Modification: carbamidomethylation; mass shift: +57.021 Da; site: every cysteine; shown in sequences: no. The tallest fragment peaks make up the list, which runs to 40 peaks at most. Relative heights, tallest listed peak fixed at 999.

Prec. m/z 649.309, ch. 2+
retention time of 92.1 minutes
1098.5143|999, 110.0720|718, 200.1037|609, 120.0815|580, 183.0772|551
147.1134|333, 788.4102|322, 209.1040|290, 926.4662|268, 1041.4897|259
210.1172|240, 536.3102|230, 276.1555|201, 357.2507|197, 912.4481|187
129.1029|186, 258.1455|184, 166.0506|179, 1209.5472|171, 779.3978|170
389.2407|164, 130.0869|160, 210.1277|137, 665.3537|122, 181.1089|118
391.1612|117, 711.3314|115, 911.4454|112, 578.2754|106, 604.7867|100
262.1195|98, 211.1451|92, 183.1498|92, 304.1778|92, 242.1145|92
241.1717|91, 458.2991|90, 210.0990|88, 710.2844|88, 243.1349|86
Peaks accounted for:
147.11 → y1 +K
276.16 → y2 +E
389.24 → y3 +I
536.31 → y4 +F
665.35 → y5 +E
779.40 → y6 +N
926.47 → y7 +F
1041.49 → y8 +D
1098.51 → y9 +G
200.10 → b2 +AQ
129.10 → y1-18
130.09 → y1-17
258.15 → y2-18
1209.55 → y10-17
604.79 → y10-18^2
183.08 → b2-17
243.13 → int IE
262.12 → int FN
391.16 → int FNE
120.08 → Imm-F
Proposed sequence: AQGDFNEFIEK
Estimated confidence: confident, 99%
Mods: none
Formula: C58H84N14O20
Calculated monoisotopic mass: 1296.5986 Da
Cleavages seen: 9 of 10
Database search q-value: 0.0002
Protein match: Neuropeptide-like 2 (Nplp2, Q9VU58)
Position in protein: 37-47
Species: Drosophila melanogaster
Measured neutral mass: 1296.603 Da
Order taken from the database: A1-Q2

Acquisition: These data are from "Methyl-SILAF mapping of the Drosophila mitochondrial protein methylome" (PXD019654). The origin of the sample is Drosophila melanogaster. The digesting enzyme was trypsin. Fragmentation used: HCD.